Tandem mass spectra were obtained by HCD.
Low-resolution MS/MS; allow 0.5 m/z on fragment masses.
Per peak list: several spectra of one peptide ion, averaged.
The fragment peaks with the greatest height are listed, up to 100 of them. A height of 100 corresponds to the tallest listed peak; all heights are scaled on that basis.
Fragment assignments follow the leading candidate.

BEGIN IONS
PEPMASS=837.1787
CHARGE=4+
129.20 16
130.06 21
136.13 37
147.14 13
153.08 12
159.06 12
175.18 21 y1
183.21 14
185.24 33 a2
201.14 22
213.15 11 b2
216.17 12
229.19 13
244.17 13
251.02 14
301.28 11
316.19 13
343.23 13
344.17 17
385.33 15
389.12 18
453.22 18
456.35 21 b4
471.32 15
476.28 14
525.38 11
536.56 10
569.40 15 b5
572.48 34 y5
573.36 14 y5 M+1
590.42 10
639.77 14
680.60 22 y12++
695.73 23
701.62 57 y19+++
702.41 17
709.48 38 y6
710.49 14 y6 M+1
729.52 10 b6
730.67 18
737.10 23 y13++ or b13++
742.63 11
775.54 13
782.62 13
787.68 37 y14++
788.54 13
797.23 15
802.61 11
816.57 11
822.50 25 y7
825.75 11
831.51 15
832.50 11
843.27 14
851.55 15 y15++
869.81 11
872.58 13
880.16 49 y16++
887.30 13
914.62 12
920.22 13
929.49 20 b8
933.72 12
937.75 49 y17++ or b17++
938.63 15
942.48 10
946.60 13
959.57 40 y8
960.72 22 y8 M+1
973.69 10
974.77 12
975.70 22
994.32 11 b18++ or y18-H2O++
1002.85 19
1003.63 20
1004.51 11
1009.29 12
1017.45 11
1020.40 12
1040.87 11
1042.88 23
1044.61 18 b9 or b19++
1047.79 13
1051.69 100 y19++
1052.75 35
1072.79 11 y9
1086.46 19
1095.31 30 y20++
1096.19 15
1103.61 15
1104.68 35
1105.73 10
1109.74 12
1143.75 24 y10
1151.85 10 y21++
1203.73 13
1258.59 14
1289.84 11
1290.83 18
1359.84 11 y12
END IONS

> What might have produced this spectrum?
IVQDLC[Carbamidomethyl]SLDISPMDGQTLTDALHLHGINIR 99%

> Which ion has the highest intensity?
The ion at m/z 1051.69 is y19++, corresponding to the last 19 residues (PMDGQTLTDALHLHGINIR), charge 2+.

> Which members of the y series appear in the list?
y1, y5, y6, y7, y8, y9, y10, y12, y14, y15, y16, y19, y20 and y21.